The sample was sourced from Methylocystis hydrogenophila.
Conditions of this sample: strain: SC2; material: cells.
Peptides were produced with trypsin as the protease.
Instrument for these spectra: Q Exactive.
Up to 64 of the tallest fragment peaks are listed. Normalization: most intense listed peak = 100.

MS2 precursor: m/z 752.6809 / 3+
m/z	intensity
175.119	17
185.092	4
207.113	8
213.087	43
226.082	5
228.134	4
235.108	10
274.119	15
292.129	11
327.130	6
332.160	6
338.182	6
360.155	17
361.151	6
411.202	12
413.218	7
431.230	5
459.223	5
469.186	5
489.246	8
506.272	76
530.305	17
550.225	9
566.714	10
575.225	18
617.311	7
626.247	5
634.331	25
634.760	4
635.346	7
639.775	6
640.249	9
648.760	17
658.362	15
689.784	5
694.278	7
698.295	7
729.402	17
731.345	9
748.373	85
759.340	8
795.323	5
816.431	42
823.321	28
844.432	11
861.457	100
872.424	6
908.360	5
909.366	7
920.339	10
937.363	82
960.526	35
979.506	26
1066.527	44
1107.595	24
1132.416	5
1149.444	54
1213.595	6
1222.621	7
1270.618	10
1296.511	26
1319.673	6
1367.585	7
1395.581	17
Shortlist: {"YRDDGSENPDFVLNQPAYR": "99%"}
Formula: C98H142N28O34
Mass error: -1.5 ppm
Explained intensity: 74%
Backbone bonds with an ion: 13 of 18
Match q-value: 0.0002
Residues the ladder does not order: Y1-D4, G5-S6, P16-A17
Assignments:
175.12	y1
185.09	int. PD-28
213.09	int. PD
228.13	int. LN
327.13	int. NPD
332.16	int. PAY
338.18	y2
360.16	int. PDF
431.23	y7^2
459.22	int. PDFV
469.19	b8^2
489.25	y4-17
506.27	y4
550.23	b4
566.71	b10-17^2
575.23	b10^2
634.33	y5
640.25	b11-17^2
648.76	b11^2
689.78	b12-17^2
694.28	b6
698.30	b12^2
731.35	y6-17
748.37	y6
795.32	a7
823.32	b7
844.43	y7-17
861.46	y7
909.37	a8
920.34	b8-17
937.36	b8
960.53	y8
1107.60	y9
1132.42	b10-17
1149.44	b10
1222.62	y10
1296.51	b11
1319.67	y11
1367.59	a12
1395.58	b12
Likely co-fragmented peptide: FSGFSYSAQGGLQR, 2+, precursor 752.86. Ions: b2 235.11, b3 292.13, y5 530.31, y6 658.36, y7 729.40, y8 816.43, y10 1066.53, y11 1213.60, y12 1270.62